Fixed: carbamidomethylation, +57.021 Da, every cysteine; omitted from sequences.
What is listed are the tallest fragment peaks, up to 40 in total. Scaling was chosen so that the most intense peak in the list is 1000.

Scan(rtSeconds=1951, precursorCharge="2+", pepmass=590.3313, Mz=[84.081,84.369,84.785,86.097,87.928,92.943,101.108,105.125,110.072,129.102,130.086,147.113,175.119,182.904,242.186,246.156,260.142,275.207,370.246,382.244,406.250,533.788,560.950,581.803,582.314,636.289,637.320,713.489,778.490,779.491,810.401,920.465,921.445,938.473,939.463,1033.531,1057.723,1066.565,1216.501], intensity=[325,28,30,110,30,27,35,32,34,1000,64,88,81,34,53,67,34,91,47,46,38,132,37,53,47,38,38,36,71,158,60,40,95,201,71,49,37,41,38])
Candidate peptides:
  IKQEQFMKK 99%
Modifications: none | Molecular formula: C53H90N14O14S | Calculated mass: 1178.6482 Da | Share of listed intensity explained: 68% | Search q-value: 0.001 | Organism: Homo sapiens | Precursor neutral mass: 1178.648 Da
Peak labels: y1 +K (147.113); y2 +K (275.207); y3 +M (406.250); y7 (938.473); y8 +K (1066.565); y8 2+ (533.788); b2 +IK (242.186); b3 +Q (370.246); b8 (1033.531); y1-H2O (129.102); y1-NH3 (130.086); y7-H2O (920.465); y7-NH3 (921.445); imm. K-NH3 (84.081); imm. L/I (86.097); imm. K (101.108)

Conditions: The study covers Homo sapiens and Mus musculus. The proteins had been digested by trypsin. Instrument of acquisition: Q Exactive.